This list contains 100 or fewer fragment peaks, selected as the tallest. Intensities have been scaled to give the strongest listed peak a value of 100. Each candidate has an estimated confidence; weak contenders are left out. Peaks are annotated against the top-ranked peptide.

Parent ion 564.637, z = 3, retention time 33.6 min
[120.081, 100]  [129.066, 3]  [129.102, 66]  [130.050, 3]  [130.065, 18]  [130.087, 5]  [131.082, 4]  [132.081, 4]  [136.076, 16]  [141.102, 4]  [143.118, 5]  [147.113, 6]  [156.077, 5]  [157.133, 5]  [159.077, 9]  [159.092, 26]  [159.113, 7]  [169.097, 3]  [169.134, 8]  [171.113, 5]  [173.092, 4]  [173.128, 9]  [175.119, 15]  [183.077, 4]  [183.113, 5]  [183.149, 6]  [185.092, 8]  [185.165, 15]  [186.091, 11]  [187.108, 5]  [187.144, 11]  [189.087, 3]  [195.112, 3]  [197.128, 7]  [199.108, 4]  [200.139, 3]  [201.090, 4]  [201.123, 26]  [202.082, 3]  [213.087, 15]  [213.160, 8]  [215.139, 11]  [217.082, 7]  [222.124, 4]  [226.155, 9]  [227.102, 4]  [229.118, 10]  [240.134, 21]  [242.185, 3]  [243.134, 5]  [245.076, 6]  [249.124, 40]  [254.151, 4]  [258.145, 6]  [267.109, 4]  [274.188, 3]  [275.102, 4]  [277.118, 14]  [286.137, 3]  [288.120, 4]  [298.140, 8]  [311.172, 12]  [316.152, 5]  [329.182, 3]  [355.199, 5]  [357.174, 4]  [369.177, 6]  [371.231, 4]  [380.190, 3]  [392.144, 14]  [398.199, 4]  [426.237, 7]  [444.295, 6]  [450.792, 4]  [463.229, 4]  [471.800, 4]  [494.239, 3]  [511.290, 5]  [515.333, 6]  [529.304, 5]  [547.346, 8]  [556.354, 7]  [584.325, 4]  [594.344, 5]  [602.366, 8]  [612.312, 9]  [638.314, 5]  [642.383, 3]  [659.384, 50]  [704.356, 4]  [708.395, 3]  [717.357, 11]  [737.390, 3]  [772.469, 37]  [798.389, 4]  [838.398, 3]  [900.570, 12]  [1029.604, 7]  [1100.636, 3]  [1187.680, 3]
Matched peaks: 175.119 (y1); 274.188 (y2); 444.295 (y4); 515.333 (y5); 602.366 (y6); 659.384 (y7); 772.469 (y8); 900.570 (y9); 450.792 (y9++); 1029.604 (y10); 1100.636 (y11); 1187.680 (y12); 594.344 (y12++); 708.395 (y14++); 277.118 (b2); 392.144 (b3); 249.124 (a2); 240.134 (int(LGS-H2O)); 258.145 (int(LGS)); 288.120 (int(SAE)); 298.140 (int(DLS-H2O)); 311.172 (int(AEK-H2O)); 316.152 (int(DLS)); 329.182 (int(AEK)); 371.231 (int(EKL)); 120.081 (immonium F)
ID: FEDLSAEKLGSAGIVR (near certain, 99%)
Modifications: none
Molecular formula: C74H122N20O25
Intensity explained: 42%
Bonds covered: 13 of 15
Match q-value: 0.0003
Protein: T-complex protein 1 subunit epsilon (AA0117_g12766, A0A177D3H9)
Residues: 350-365
Neutral mass: 1690.889 Da
Order not fixed by the main ion series: F1-E2, G13-I14

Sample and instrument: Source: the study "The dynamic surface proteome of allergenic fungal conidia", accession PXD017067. Conditions of this sample: organism: Alternaria alternata; material: resting conidia. Digestion was done with trypsin. Instrument used: Q Exactive.